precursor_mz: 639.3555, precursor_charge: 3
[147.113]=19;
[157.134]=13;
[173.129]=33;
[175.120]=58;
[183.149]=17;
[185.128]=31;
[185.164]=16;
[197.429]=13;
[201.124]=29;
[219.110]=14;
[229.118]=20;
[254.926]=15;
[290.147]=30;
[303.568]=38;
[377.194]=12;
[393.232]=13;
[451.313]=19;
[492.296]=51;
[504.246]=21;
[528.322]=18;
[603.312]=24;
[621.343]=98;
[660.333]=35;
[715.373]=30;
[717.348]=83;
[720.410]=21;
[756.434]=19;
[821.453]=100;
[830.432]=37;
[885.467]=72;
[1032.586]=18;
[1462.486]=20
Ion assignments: y1 (175.120), y3 (393.232), y4 (492.296), y5 (621.343), y6 (720.410), y7 (821.453), b5 (528.322), b7 (756.434), b8 (885.467), int LA-28 (157.134), int TV-28 (173.129), int LA (185.128), int TV (201.124), int VE (229.118)
Best hit: FPLAVVEEPITVEVAFR - 99%
Mods: none | Monoisotopic mass: 1915.0455 Da | Mass error: -0.4 ppm | Intensity explained: 56% | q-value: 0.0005 | Protein: Trafficking protein particle complex subunit 8 (TRAPPC8, A0A3Q1N5L8) | Protein positions: 746-762 | Organism: Bos taurus | Order not fixed by the main ion series: F1-V5, V6-E7, P9-I10, A15-F16

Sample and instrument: Material from Bos taurus was analysed. Experimental condition: strain: German Holstein; material: kidney cortex and medulla; medium: total mixed ration, 15% crude protein. Enzyme: trypsin. Source instrument: Q Exactive HF.